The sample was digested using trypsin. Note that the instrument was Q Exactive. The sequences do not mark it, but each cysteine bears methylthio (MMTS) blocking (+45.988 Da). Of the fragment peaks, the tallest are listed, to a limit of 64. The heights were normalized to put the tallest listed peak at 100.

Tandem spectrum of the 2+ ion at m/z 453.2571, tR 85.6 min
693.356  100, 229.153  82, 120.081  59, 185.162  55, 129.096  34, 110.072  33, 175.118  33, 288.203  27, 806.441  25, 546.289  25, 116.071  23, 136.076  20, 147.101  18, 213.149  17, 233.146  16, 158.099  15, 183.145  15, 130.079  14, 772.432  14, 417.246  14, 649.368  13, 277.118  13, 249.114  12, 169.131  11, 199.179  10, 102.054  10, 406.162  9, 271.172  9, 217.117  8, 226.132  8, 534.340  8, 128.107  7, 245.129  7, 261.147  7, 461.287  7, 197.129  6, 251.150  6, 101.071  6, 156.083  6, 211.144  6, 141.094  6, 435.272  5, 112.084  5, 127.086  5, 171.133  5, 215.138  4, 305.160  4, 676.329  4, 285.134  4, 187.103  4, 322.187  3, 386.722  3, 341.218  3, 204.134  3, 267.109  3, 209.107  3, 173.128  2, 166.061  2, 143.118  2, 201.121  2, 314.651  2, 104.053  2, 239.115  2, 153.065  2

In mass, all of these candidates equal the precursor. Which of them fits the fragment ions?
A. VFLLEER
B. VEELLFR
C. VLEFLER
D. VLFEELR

Choice D (VLFEELR). A count of matched b and y ions gives 3 for A, 4 for B, 4 for C and 6 for D.

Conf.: 99%
Fragment annotation: 102.054 [immonium E] | 120.081 [immonium F] | 175.118 [y1] | 185.162 [a2] | 288.203 [y2] | 406.162 [internal FEE] | 417.246 [y3] | 546.289 [y4] | 676.329 [y5-NH3] | 693.356 [y5] | 806.441 [y6]